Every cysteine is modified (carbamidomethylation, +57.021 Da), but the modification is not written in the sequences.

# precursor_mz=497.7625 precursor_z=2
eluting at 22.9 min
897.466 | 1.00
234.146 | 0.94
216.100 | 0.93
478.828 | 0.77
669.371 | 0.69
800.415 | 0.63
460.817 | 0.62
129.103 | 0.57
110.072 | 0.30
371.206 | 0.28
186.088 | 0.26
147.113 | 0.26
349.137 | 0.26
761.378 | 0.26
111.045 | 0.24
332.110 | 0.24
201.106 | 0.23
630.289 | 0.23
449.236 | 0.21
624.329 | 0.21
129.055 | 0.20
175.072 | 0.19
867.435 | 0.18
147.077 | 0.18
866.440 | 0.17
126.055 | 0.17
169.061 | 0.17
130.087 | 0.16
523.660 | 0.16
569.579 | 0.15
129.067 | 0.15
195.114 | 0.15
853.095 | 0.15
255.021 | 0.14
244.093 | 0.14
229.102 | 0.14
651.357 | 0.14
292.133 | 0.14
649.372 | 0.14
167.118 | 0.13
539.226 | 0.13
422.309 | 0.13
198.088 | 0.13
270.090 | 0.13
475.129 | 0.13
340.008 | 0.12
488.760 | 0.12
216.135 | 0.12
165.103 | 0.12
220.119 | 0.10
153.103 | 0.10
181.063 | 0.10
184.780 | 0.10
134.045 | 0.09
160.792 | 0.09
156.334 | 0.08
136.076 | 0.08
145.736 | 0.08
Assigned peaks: imm(H) 110.072, y1-H2O 129.103, y1-NH3 130.087, y1 147.113, a2 167.118, b2 195.114, y2-H2O 216.135, y2 234.146, y3 371.206, y8++ 449.236, precursor-H2O++ 488.760, y6-H2O 651.357, y6 669.371, b7 761.378, y7 800.415, y8 897.466
Candidates:
#1 PPMGIQHSK, 0.99
PTMs: none
Formula: C43H71N13O12S
Calculated mass: 993.5066 Da
Precursor error: +3.9 ppm
Backbone bonds with an ion: 6 of 8
Protein: Protein Cripto (CRIPTO, P13385)
Residues the ladder does not order: G4-Q6

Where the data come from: Taxonomy: Homo sapiens. Note that fragmentation was by HCD.